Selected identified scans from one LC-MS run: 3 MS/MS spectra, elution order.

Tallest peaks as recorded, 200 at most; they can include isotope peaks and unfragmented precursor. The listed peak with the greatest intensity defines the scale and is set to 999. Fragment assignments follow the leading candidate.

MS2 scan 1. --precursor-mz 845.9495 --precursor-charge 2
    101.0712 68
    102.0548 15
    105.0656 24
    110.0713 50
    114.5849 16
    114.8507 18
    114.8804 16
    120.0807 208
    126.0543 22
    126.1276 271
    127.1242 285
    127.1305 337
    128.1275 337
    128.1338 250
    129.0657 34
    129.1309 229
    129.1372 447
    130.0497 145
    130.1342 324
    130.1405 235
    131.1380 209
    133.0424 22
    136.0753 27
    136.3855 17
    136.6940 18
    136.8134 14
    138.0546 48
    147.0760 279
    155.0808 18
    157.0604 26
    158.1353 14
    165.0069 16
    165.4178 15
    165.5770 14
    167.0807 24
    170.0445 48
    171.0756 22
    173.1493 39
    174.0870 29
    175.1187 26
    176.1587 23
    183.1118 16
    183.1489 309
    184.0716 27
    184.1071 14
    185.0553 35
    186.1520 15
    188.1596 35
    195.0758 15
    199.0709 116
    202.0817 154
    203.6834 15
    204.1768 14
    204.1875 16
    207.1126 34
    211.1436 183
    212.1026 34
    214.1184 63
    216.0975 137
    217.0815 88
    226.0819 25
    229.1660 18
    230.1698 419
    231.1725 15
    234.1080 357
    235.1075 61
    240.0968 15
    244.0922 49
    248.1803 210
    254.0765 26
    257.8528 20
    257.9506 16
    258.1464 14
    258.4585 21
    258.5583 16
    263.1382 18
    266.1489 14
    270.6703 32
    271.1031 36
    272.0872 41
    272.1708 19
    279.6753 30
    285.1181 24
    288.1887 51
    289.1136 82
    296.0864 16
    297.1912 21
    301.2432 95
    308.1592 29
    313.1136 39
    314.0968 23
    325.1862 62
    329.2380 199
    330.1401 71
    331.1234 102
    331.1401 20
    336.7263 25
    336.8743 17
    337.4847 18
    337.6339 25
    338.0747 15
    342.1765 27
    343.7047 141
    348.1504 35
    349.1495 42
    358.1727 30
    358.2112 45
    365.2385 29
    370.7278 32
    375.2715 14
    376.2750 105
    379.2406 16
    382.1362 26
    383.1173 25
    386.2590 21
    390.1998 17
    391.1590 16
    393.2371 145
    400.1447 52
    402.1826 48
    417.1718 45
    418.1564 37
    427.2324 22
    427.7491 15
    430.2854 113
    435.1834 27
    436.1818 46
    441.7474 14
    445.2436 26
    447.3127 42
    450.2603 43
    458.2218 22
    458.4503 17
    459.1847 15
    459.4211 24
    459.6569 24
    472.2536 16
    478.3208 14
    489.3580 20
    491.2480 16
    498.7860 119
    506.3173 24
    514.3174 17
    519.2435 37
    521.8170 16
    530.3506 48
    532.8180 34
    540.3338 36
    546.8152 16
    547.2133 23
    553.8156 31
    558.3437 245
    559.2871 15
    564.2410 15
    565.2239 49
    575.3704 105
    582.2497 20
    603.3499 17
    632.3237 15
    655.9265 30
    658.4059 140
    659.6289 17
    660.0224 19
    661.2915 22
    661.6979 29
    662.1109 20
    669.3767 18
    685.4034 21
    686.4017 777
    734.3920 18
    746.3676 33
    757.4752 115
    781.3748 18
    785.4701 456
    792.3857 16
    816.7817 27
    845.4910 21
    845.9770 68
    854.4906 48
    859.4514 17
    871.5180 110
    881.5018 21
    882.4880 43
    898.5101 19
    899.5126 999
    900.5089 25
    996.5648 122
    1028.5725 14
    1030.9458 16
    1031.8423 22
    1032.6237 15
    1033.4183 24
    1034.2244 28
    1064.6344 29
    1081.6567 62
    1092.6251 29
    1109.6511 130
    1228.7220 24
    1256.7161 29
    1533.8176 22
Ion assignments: imm(Q) at 101.07; imm(F) at 120.08; reporter ion at 126.13; reporter ion at 127.12; reporter ion at 127.13; reporter ion at 128.13; reporter ion at 128.13; y1-H2O at 129.07; reporter ion at 129.13; reporter ion at 129.14; reporter ion at 130.13; reporter ion at 130.14; reporter ion at 131.14; y1 at 147.08; SN-CO internal at 174.09; PI-CO internal at 183.15; SN-H2O internal at 184.07; NP-CO internal at 184.11; SN internal at 202.08; FS-CO internal at 207.11; PI internal at 211.14; NP internal at 212.10; VN internal at 214.12; y2-H2O at 216.10; y2-NH3 at 217.08; cleaved tag at 230.17; cleaved tag+i at 231.17; y2 at 234.11; FS internal at 235.11; SNS-H2O internal at 271.10; SNS internal at 289.11; a1 at 301.24; NPI internal at 325.19; b1 at 329.24; y3-H2O at 330.14; y3-NH3 at 331.12; FSN-H2O internal at 331.14; QVN internal at 342.18; y3 at 348.15; FSN internal at 349.15; TQQ internal at 358.17; PIF internal at 358.21; y4-H2O at 417.17; y4-NH3 at 418.16; b2 at 430.29; y4 at 435.18; FSNS internal at 436.18; PIFS internal at 445.24; NPIF internal at 472.25; a3 at 530.35; b3-H2O at 540.33; b3 at 558.34; PIFSN internal at 559.29; y5-H2O at 564.24; y5-NH3 at 565.22; y5 at 582.25; a4 at 658.41; b4-NH3 at 669.38; b4 at 686.40; a5 at 757.48; b5 at 785.47; y7 at 792.39; a6 at 871.52; b6-H2O at 881.50; b6-NH3 at 882.49; b6 at 899.51; b6+i at 900.51; b7 at 996.56; a8 at 1081.66; b8-NH3 at 1092.63; b8 at 1109.65; a9 at 1228.72; b9 at 1256.72
Proposed peptides:
1) [TMT6plex]-VTQQVNPIFSNSQ 0.99
Chemical formula: C71[13C]4H120N19[15N]O24
Calculated monoisotopic mass: 1689.8889 Da
Mass error: -2.6 ppm
Bond coverage: 12 of 12
Organism: Mus musculus
Observed mass: 1689.884 Da

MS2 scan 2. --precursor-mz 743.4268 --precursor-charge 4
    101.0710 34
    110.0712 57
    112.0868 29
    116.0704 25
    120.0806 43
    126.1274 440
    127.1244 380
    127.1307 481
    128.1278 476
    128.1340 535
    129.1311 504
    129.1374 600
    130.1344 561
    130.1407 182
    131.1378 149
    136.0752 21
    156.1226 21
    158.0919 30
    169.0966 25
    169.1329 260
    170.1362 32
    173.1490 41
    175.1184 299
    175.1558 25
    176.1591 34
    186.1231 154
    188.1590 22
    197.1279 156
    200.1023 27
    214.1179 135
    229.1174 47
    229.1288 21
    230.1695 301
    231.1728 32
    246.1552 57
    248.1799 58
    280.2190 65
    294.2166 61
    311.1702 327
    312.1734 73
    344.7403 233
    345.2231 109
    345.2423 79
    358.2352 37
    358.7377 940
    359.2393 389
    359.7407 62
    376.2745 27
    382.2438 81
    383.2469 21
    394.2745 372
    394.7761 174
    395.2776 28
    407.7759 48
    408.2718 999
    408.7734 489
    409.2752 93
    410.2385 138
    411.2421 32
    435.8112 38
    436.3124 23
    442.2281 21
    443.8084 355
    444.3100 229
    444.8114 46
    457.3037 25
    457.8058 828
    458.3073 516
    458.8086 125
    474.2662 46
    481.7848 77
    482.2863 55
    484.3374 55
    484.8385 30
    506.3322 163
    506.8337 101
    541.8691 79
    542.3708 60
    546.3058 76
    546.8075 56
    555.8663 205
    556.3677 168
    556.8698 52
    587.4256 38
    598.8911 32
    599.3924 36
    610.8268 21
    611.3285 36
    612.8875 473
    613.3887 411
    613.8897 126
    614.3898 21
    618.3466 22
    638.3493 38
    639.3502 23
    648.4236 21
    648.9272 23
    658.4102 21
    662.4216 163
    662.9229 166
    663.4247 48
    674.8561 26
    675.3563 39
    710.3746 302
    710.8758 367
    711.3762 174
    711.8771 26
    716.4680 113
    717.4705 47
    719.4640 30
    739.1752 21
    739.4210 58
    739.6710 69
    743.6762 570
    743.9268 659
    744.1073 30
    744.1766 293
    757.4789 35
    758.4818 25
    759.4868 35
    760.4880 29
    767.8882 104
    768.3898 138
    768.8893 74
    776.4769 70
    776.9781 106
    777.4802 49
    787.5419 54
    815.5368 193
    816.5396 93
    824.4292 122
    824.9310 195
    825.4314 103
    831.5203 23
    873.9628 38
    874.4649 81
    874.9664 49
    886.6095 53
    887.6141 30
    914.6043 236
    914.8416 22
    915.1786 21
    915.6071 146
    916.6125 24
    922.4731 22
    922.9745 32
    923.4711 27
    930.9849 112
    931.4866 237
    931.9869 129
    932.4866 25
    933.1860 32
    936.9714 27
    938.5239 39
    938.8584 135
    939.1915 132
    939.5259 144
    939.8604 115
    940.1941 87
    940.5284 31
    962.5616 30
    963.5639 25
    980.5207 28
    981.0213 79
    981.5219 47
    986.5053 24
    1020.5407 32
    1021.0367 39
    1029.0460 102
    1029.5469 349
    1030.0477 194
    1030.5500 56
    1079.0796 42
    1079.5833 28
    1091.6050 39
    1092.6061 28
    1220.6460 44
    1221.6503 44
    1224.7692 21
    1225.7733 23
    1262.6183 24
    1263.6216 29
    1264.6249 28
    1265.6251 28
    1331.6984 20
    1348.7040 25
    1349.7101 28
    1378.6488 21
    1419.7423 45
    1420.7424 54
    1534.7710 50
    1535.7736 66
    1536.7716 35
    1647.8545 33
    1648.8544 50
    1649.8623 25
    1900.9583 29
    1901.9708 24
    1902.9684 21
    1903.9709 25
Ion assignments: imm(Q) at 101.07; imm(R-NH3) at 112.09; reporter ion at 126.13; reporter ion at 127.12; reporter ion at 127.13; reporter ion at 128.13; reporter ion at 128.13; reporter ion at 129.13; reporter ion at 129.14; reporter ion at 130.13; reporter ion at 130.14; reporter ion at 131.14; y1-NH3 at 158.09; VP-CO internal at 169.13; VP-CO internal+i at 170.14; y1 at 175.12; VN-CO internal at 186.12; VP internal at 197.13; AQ internal at 200.10; VN internal at 214.12; EV internal at 229.12; y2-NH3 at 229.13; cleaved tag at 230.17; cleaved tag+i at 231.17; y2 at 246.16; b1²⁺ at 294.22; PVN internal at 311.17; PVN internal+i at 312.17; y3 at 345.22; b2²⁺ at 358.74; b2²⁺+i at 359.24; b2²⁺+2i at 359.74; b3²⁺ at 408.27; b3²⁺+i at 408.77; b3²⁺+2i at 409.28; VPVN internal at 410.24; VPVN internal+i at 411.24; NVLD internal at 442.23; b4²⁺ at 457.81; b4²⁺+i at 458.31; b4²⁺+2i at 458.81; y4 at 474.27; y6²⁺ at 481.78; y6²⁺+i at 482.29; b5²⁺ at 506.33; b5²⁺+i at 506.83; y7²⁺ at 546.31; y7²⁺+i at 546.81; b6²⁺ at 555.87; b6²⁺+i at 556.37; b6²⁺+2i at 556.87; b1 at 587.43; y8²⁺ at 610.83; b7²⁺ at 612.89; b7²⁺+i at 613.39; b7²⁺+2i at 613.89; b7²⁺+3i at 614.39; EMK[TMT6plex] internal at 618.35; PVNVLD internal at 638.35; PVNVLD internal+i at 639.35; b8²⁺ at 662.42; b8²⁺+i at 662.92; b8²⁺+2i at 663.42; y9²⁺ at 674.86; y9²⁺+i at 675.36; y10²⁺ at 710.37; y10²⁺+i at 710.88; y10²⁺+2i at 711.38; y10²⁺+3i at 711.88; b2 at 716.47; b2+i at 717.47; precursor-NH3⁴⁺ at 739.18; precursor-NH3⁴⁺+i at 739.42; precursor-NH3⁴⁺+2i at 739.67; y11²⁺ at 767.89; y11²⁺+i at 768.39; y11²⁺+2i at 768.89; b10²⁺ at 776.48; b10²⁺+i at 776.98; b10²⁺+2i at 777.48; a3 at 787.54; b3 at 815.54; b3+i at 816.54; y12²⁺ at 824.43; y12²⁺+i at 824.93; y12²⁺+2i at 825.43; y5 at 831.52; y13²⁺ at 873.96; a4 at 886.61; a4+i at 887.61; b4 at 914.60; b4+i at 915.61; b4+2i at 916.61; y14-NH3²⁺ at 922.47; y14-NH3²⁺+i at 922.97; y14-NH3²⁺+2i at 923.47; y14²⁺ at 930.98; y14²⁺+i at 931.49; y14²⁺+2i at 931.99; y14²⁺+3i at 932.49; y6 at 962.56; y6+i at 963.56; y15²⁺ at 980.52; y16-NH3²⁺ at 1020.54; y16-NH3²⁺+i at 1021.04; y16²⁺ at 1029.05; y7 at 1091.61; y7+i at 1092.61; y8 at 1220.65; y8+i at 1221.65; b7 at 1224.77; b7+i at 1225.77; y9 at 1348.70; y9+i at 1349.71; y10 at 1419.74; y10+i at 1420.74; y11 at 1534.77; y11+i at 1535.77; y11+2i at 1536.77; y12 at 1647.85; y12+i at 1648.85; y12+2i at 1649.86
Proposed peptides:
1) [TMT6plex]-K[TMT6plex]EVVPVNVLDAQEEMK[TMT6plex]EVAR 0.99
Chemical formula: C122[13C]12H227N30[15N]3O39S
Calculated monoisotopic mass: 2969.6828 Da
Mass error: -1.6 ppm
Bond coverage: 19 of 19
Organism: Mus musculus
Observed mass: 2969.678 Da

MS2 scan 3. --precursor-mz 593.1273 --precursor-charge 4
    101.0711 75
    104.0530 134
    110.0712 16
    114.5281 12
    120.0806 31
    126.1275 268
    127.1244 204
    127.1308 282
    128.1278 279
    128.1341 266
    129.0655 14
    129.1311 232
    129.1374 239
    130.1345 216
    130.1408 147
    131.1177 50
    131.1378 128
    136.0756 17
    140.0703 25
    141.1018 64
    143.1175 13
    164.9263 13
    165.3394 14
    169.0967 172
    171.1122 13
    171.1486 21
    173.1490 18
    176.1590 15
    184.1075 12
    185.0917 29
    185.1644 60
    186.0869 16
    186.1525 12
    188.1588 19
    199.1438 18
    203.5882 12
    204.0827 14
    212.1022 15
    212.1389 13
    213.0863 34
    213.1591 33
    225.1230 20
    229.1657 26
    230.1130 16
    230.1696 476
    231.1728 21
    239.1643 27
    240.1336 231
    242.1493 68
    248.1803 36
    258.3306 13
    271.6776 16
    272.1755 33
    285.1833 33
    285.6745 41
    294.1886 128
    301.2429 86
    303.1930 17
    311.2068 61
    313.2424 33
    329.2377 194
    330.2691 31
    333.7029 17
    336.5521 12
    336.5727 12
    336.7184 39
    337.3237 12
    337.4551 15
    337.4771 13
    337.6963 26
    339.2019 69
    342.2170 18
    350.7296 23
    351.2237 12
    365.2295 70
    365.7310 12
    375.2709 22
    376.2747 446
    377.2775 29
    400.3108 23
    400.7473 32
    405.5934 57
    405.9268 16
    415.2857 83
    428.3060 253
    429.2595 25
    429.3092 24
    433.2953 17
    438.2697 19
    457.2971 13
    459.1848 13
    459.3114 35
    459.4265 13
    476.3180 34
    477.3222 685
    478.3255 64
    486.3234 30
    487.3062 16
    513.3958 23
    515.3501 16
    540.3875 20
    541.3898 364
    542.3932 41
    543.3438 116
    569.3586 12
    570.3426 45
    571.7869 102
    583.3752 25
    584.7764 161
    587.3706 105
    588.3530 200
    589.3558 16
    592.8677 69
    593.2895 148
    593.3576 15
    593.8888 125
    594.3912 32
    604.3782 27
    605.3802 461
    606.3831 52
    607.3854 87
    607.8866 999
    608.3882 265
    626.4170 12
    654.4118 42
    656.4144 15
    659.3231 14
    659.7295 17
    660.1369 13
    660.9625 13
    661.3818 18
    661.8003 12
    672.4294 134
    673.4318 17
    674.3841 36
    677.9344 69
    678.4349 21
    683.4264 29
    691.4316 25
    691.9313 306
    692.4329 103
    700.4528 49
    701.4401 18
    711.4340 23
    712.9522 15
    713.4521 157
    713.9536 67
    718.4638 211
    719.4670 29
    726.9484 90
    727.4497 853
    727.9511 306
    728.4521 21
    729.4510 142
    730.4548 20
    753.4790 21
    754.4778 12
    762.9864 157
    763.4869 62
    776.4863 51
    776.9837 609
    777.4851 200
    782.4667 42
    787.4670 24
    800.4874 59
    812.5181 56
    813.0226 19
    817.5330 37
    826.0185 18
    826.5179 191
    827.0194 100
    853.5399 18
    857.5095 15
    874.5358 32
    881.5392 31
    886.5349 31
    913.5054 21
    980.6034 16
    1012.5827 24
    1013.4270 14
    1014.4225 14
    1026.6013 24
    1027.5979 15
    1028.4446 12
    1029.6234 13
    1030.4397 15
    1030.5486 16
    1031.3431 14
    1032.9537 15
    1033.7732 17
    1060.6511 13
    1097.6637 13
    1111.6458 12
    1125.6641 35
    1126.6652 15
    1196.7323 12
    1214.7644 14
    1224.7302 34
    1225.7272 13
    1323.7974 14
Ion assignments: imm(Q) at 101.07; imm(M) at 104.05; reporter ion at 126.13; reporter ion at 127.12; reporter ion at 127.13; reporter ion at 128.13; reporter ion at 128.13; GA internal at 129.07; reporter ion at 129.13; reporter ion at 129.14; reporter ion at 130.13; reporter ion at 130.14; reporter ion at 131.14; PA-CO internal at 141.10; AV-CO internal at 143.12; PA internal at 169.10; AV internal at 171.11; VV-CO internal at 171.15; VI-CO internal at 185.16; GAG internal at 186.09; VV internal at 199.14; QT-H2O internal at 212.10; VI internal at 213.16; QT internal at 230.11; cleaved tag at 230.17; cleaved tag+i at 231.17; y2²⁺ at 239.16; PAA internal at 240.13; LQ internal at 242.15; y3-H2O²⁺ at 294.19; a1 at 301.24; y3²⁺ at 303.19; b1 at 329.24; PAAV internal at 339.20; y4-H2O²⁺ at 350.73; y4-NH3²⁺ at 351.22; y1 at 376.27; y1+i at 377.28; a2 at 400.31; GK[TMT6plex] internal at 415.29; b2 at 428.31; b2+i at 429.31; PAAVV internal at 438.27; y2-H2O at 459.31; y2 at 477.32; y2+i at 478.33; AGK[TMT6plex] internal at 486.32; a3 at 513.40; b3 at 541.39; b3+i at 542.39; GAGK[TMT6plex] internal at 543.34; y9-H2O²⁺ at 569.36; AGK[TMT6plex]P internal at 583.38; y3-H2O at 587.37; y3-NH3 at 588.35; y3-NH3+i at 589.36; y3 at 605.38; y3+i at 606.38; b8²⁺ at 607.89; b8²⁺+i at 608.39; b9²⁺ at 656.41; b4 at 672.43; b4+i at 673.43; b10²⁺ at 691.93; b10²⁺+i at 692.43; y4-H2O at 700.45; y4-NH3 at 701.44; b5-H2O at 711.43; y4 at 718.46; y4+i at 719.47; b11²⁺ at 727.45; b11²⁺+i at 727.95; b11²⁺+2i at 728.45; b5 at 729.45; b5+i at 730.45; b12²⁺ at 776.98; b12²⁺+i at 777.49; b6 at 800.49; y12-NH3²⁺ at 812.52; y12-NH3²⁺+i at 813.02; y5 at 817.53; b13²⁺ at 826.52; b13²⁺+i at 827.02; b7 at 857.51; b8 at 1214.76
Proposed peptides:
1) [TMT6plex]-VVIMGAGK[TMT6plex]PAAVVLQTK[TMT6plex] 0.99
Chemical formula: C100[13C]12H196N23[15N]3O26S
Calculated monoisotopic mass: 2368.4848 Da
Mass error: -2.0 ppm
Bond coverage: 16 of 16
Organism: Mus musculus
Observed mass: 2368.480 Da

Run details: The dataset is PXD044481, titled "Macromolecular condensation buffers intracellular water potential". The sample was taken from Mus musculus. Conditions of this sample: material: primary lung fibroblasts; tmt channels: control, hypoosmotic, hyperosmotic, low temperature, high temperature (duplicates) mixed in one run. Digestion: trypsin. Instrument: Q Exactive, HCD.